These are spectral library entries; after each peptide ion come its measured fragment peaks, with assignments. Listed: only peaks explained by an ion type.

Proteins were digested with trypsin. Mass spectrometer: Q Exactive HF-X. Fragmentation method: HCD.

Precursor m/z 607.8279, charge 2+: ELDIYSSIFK
- 102.057 = 8 <a1>
- 120.083 = 9 <Imm-F>
- 129.104 = 11 <y1-H2O>
- 130.088 = 7 <y1-NH3>
- 136.078 = 14 <Imm-Y>
- 147.115 = 18 <y1>
- 173.131 = 9 <int(SI-CO)>
- 183.115 = 6 <int(SI-H2O)>
- 201.126 = 45 <int(SI)>
- 215.142 = 90 <a2>
- 225.127 = 32 <b2-H2O>
- 229.122 = 17 <int(LD)>
- 243.137 = 12 <b2>
- 270.149 = 5 <int(SSI-H2O)>
- 276.176 = 4 <y2-H2O>
- 288.159 = 4 <int(SSI)>
- 294.185 = 38 <y2>
- 340.155 = 36 <b3-H2O>
- 342.207 = 6 <int(LDI)>
- 358.166 = 22 <b3>
- 389.257 = 8 <y3-H2O>
- 443.256 = 4 <a4>
- 453.241 = 11 <b4-H2O>
- 471.253 = 5 <b4>
- 494.305 = 13 <y4>
- 581.338 = 45 <y5>
- 726.394 = 4 <y6-H2O>
- 744.401 = 100 <y6>
- 857.489 = 19 <y7>
- 972.517 = 45 <y8>
Est. probability: 0.99

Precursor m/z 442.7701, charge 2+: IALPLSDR
- 157.136 = 28 <a2>
- 175.121 = 15 <y1>
- 185.131 = 69 <b2>
- 282.185 = 30 <int(ALP)>
- 294.165 = 40 <y5^2+>
- 298.217 = 5 <b3>
- 350.708 = 8 <y6^2+>
- 367.275 = 9 <a4>
- 377.183 = 9 <y3>
- 395.272 = 15 <b4>
- 490.269 = 10 <y4>
- 570.296 = 4 <y5-NH3>
- 587.323 = 100 <y5>
- 700.409 = 19 <y6>
- 771.447 = 17 <y7>
Est. probability: 0.99

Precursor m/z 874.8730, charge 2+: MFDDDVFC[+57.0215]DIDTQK
- 104.055 = 26 <Imm-M>
- 120.083 = 64 <Imm-F>
- 129.104 = 9 <y1-H2O>
- 147.115 = 15 <y1>
- 229.121 = 10 <int(DI)>
- 251.125 = 100 <a2>
- 258.148 = 8 <y2-NH3>
- 263.107 = 9 <int(FD)>
- 279.120 = 28 <b2>
- 330.134 = 16 <int(DDV)>
- 346.093 = 17 <int(DDD)>
- 376.224 = 25 <y3>
- 378.134 = 10 <int(FDD)>
- 394.148 = 15 <b3>
- 445.159 = 10 <int(DDDV)>
- 491.252 = 25 <y4>
- 493.162 = 16 <int(FDDD)>
- 509.177 = 8 <b4>
- 604.341 = 15 <y5>
- 606.191 = 8 <b5-H2O>
- 624.205 = 17 <b5>
- 719.365 = 18 <y6>
- 879.400 = 35 <y7>
- 1026.470 = 76 <y8>
- 1125.541 = 17 <y9>
- 1240.566 = 12 <y10>
- 1355.598 = 13 <y11>
- 1470.627 = 24 <y12>
Est. probability: 0.99

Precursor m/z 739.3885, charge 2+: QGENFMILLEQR
- 101.073 = 30 <a1>
- 102.057 = 7 <Imm-E>
- 120.083 = 11 <Imm-F>
- 158.095 = 7 <a2>
- 168.079 = 12 <b2-H2O>
- 169.063 = 8 <b2-NH3>
- 175.122 = 29 <y1>
- 186.090 = 19 <b2>
- 286.155 = 6 <y2-NH3>
- 297.123 = 11 <b3-H2O>
- 298.106 = 15 <b3-NH3>
- 303.182 = 42 <y2>
- 315.134 = 17 <b3>
- 411.168 = 7 <b4-H2O>
- 412.152 = 30 <b4-NH3>
- 432.226 = 36 <y3>
- 545.312 = 48 <y4>
- 558.238 = 6 <b5-H2O>
- 559.222 = 83 <b5-NH3>
- 658.398 = 94 <y5>
- 690.264 = 16 <b6-NH3>
- 730.382 = 100 <p-H2O^2+>
- 771.483 = 81 <y6>
- 803.353 = 6 <b7-NH3>
- 902.526 = 79 <y7>
- 1049.596 = 29 <y8>
- 1163.638 = 28 <y9>
- 1292.681 = 12 <y10>
- 1349.710 = 9 <y11>
Est. probability: 0.99

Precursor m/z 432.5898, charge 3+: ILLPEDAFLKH
- 110.073 = 18 <Imm-H>
- 120.083 = 14 <Imm-F>
- 156.079 = 86 <y1>
- 183.152 = 6 <int(LP-CO)>
- 199.111 = 15 <int(PE-CO)>
- 199.183 = 93 <a2>
- 211.147 = 6 <int(LP)>
- 227.106 = 18 <int(PE)>
- 227.179 = 51 <b2>
- 233.168 = 2 <int(FL-CO)>
- 242.190 = 6 <int(LK)>
- 261.161 = 2 <int(FL)>
- 266.165 = 2 <y2-H2O>
- 284.176 = 9 <y2>
- 308.189 = 2 <y5^2+>
- 319.504 = 2 <y8^3+>
- 334.144 = 8 <int(DAF)>
- 340.264 = 2 <b3>
- 342.134 = 20 <int(PED)>
- 389.261 = 2 <int(FLK)>
- 397.262 = 5 <y3>
- 413.172 = 8 <int(PEDA)>
- 421.218 = 2 <y7-H2O^2+>
- 430.222 = 2 <y7^2+>
- 447.231 = 5 <int(DAFL)>
- 455.221 = 3 <int(LPED)>
- 463.188 = 2 <int(EDAF)>
- 469.745 = 4 <y8-H2O^2+>
- 478.752 = 100 <y8^2+>
- 535.296 = 15 <y9^2+>
- 544.334 = 6 <y4>
- 560.243 = 10 <int(PEDAF)>
- 615.369 = 7 <y5>
- 673.330 = 10 <int(PEDAFL)>
- 730.397 = 15 <y6>
- 841.427 = 3 <y7-H2O>
- 859.444 = 12 <y7>
- 956.497 = 15 <y8>
Est. probability: 0.99